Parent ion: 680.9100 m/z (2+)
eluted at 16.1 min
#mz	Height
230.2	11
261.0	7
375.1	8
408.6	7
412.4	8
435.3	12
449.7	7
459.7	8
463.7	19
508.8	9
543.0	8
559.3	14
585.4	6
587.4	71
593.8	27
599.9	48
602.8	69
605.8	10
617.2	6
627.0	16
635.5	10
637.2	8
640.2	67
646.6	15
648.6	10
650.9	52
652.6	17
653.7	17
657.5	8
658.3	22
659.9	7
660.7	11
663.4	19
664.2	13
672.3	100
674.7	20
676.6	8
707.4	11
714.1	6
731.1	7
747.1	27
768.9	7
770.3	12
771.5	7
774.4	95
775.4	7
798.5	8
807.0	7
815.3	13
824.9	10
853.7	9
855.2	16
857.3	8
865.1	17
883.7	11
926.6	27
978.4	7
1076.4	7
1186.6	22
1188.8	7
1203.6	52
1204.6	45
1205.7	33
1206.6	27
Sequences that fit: {"(tmt)-K(tmt)PNQPYR": "80%"}
Neutral mass: 1359.805 Da
Marked peaks:
435.3	y3
559.3	a1
587.4	b1
593.8	b6++
672.3	parent-H2O++
774.4	y6
775.4	y6 13C
798.5	b3
926.6	b4
1186.6	b6

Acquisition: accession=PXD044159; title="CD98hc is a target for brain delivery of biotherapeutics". Organism: Homo sapiens. Digestion protease: trypsin. Acquired on Orbitrap Fusion with CID. Fragments were measured at unit resolution, so match them within 0.5 m/z.